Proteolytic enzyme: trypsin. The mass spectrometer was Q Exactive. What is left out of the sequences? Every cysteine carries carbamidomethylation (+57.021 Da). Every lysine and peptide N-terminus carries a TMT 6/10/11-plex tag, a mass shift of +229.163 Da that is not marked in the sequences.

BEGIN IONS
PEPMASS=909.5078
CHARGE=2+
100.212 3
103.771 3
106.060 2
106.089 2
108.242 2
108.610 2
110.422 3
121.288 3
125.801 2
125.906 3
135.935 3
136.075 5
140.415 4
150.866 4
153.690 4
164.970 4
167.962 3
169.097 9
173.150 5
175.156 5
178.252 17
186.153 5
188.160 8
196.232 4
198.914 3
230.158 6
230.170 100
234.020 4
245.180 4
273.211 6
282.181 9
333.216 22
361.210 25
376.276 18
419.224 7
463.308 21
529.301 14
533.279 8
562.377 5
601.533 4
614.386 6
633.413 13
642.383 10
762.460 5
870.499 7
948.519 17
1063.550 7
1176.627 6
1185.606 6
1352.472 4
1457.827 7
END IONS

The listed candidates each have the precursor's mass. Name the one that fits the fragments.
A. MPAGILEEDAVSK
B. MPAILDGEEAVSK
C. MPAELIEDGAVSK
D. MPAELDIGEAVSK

B fits best. Matched ions (b and y): 8 for A, 13 for B, 8 for C and 9 for D.

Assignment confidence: 99%
What each peak is:
169.097	int. PA
230.170	tag ion
282.181	int. PAI
333.216	a1
361.210	b1
376.276	y1
463.308	y2
529.301	b3
562.377	y3
614.386	a4
633.413	y4
642.383	b4
762.460	y5
870.499	b6
948.519	y7
1063.550	y8
1176.627	y9
1185.606	b9